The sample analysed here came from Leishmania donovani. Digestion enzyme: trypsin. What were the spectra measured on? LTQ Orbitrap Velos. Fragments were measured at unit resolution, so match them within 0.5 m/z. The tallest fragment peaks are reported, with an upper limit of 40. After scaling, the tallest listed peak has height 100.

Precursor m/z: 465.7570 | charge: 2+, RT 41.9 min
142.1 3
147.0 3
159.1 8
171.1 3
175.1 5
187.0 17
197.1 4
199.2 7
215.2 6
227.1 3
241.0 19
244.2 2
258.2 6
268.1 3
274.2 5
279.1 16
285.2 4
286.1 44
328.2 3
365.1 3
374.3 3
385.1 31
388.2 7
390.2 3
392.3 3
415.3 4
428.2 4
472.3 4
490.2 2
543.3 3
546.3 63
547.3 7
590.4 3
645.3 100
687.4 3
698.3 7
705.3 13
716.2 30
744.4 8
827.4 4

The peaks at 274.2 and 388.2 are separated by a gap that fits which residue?
The separation is 114.0, consistent with asparagine (N) at residue mass 114.0.

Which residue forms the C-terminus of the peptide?
Arginine, written R.

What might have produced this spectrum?
DAVVSANVR
Assignment confidence: confident

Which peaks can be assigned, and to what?
a2 at 159.1, y1 at 175.1, b2 at 187.0, a3 at 258.2, b3-H2O at 268.1, y2 at 274.2, b3 at 286.1, b4 at 385.1, y3 at 388.2, b5 at 472.3, b6 at 543.3, y5 at 546.3, y5 M+1 at 547.3, y6 at 645.3, y7 at 744.4